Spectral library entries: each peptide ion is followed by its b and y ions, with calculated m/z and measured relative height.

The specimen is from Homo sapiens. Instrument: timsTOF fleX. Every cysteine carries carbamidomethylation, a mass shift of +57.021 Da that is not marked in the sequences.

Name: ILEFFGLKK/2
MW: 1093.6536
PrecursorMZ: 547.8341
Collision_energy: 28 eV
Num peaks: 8
356.2180 21 b3
388.2918 24 y3
445.3133 22 y4
592.3817 35 y5
707.3763 33 b6
739.4501 46 y6
868.4927 100 y7
981.5768 35 y8

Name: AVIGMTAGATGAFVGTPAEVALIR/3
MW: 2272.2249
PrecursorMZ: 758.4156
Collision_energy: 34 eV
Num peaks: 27
341.2183 53 b4
401.2871 40 y3
434.7662 55 y8²⁺
472.2588 45 b5
472.3242 36 y4
485.2900 16 y9²⁺
563.3350 50 y11²⁺
571.3926 40 y5
573.3065 29 b6
636.8691 53 y12²⁺
644.3436 36 b7
700.4352 54 y6
701.3651 22 b8
771.4723 26 y7
772.4022 49 b9
868.5251 87 y8
873.4499 30 b10
930.4713 47 b11
969.5728 39 y9
995.5250 18 y21²⁺
1001.5084 39 b12
1026.5942 100 y10
1125.6626 44 y11
1148.5769 39 b13
1247.6453 16 b14
1272.7311 22 y12
1405.7144 32 b16

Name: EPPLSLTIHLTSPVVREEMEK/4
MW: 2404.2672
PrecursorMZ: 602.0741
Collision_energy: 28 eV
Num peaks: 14
494.7767 55 b9²⁺
602.3055 73 y10²⁺
645.3586 40 b12²⁺
652.8294 53 y11²⁺
709.3714 45 y12²⁺
777.9009 100 y13²⁺
834.4429 40 y14²⁺
884.9667 59 y15²⁺
920.4506 28 y7
985.0248 64 y17²⁺
1041.5668 54 y18²⁺
1116.5718 16 y9
1203.6038 8 y10
1304.6515 8 y11

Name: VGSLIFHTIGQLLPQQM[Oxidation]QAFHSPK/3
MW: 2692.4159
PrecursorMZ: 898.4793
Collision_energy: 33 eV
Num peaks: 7
470.2973 44 b5
633.8639 39 b12²⁺
863.4407 55 y15²⁺
961.4560 67 y8
1169.1123 100 y20²⁺
1225.6361 30 b22²⁺
1225.6543 28 y21²⁺

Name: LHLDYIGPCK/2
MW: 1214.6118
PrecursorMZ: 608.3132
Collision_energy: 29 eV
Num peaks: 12
307.1435 45 y2
404.1962 35 y3
461.2177 41 y4
479.2613 34 b4
574.3018 37 y5
642.3246 45 b5
737.3651 43 y6
755.4086 50 b6
812.4301 14 b7
852.3920 46 y7
965.4761 100 y8
1102.5350 15 y9

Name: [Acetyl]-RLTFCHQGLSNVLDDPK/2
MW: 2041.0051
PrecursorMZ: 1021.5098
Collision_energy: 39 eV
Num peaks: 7
474.2195 36 y4
587.3035 100 y5
857.4087 87 b6
1000.5309 59 y9
1455.7162 49 b12
1568.8002 38 b13
1683.8271 15 b14

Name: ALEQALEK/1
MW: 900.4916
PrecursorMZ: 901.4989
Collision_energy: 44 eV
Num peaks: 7
442.2296 65 b4
460.2766 57 y4
513.2667 93 b5
588.3351 64 y5
626.3508 100 b6
717.3777 67 y6
755.3934 75 b7

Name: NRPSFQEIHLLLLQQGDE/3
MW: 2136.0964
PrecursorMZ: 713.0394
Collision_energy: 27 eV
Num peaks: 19
320.1089 46 y3
430.2065 35 b7²⁺
448.1674 44 y4
486.7485 5 b8²⁺
555.2780 42 b9²⁺
576.2260 27 y5
611.8200 50 b10²⁺
668.3621 11 b11²⁺
689.3101 12 y6
724.9041 100 b12²⁺
781.4461 51 b13²⁺
802.3941 44 y7
845.4754 82 b14²⁺
859.4057 65 b7
909.5047 82 b15²⁺
938.0154 65 b16²⁺
972.4897 36 b8
995.5289 48 b17²⁺
1109.5487 40 b9

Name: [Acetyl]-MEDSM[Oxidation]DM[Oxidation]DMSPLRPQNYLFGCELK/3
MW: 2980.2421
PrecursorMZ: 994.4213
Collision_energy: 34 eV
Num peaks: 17
389.2395 53 y3
418.1279 47 b3
505.1599 61 b4
606.2916 38 y5
684.8345 51 y11²⁺
753.3600 65 y6
762.8850 100 y12²⁺
807.3011 55 b13²⁺
866.4440 20 y7
867.9534 40 y14²⁺
976.8783 71 b16²⁺
1029.5073 55 y8
1058.4099 44 b17²⁺
1160.3251 64 b9
1271.6089 9 y10
1368.6616 36 y11
1404.6028 23 y23²⁺

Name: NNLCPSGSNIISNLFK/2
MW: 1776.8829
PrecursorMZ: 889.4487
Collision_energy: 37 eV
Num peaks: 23
229.0931 100 b2
294.1812 30 y2
342.1772 61 b3
407.2653 23 y3
502.2079 98 b4
521.3082 33 y4
599.2606 34 b5
608.3402 85 y5
686.2927 25 b6
721.4243 45 y6
743.3141 17 b7
830.3461 27 b8
944.3890 17 b9
948.5513 26 y8
1035.5834 27 y9
1057.4731 5 b10
1092.6047 46 y10
1170.5571 27 b11
1179.6368 41 y11
1257.5892 18 b12
1276.6896 87 y12
1436.7202 31 y13
1484.7162 11 b14

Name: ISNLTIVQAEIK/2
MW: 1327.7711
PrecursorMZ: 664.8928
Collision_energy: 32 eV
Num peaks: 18
260.1969 21 y2
315.1663 15 b3
389.2395 12 y3
428.2504 28 b4
460.2766 20 y4
529.2980 19 b5
588.3351 42 y5
642.3821 21 b6
687.4036 55 y6
741.4505 29 b7
800.4876 34 y7
869.5091 10 b8
901.5353 100 y8
940.5462 24 b9
1014.6194 20 y9
1069.5887 27 b10
1128.6624 17 y10
1215.6943 18 y11

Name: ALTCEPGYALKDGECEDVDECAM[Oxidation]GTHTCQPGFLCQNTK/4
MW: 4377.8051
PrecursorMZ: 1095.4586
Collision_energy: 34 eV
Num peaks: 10
484.2369 26 y8²⁺
532.7633 100 y9²⁺
575.2494 37 b5
729.3236 37 b7
897.8873 72 b16²⁺
1063.9474 76 y18²⁺
1128.4686 57 y19²⁺
1185.9822 36 y20²⁺
1204.6030 32 b11
1514.1091 8 b27²⁺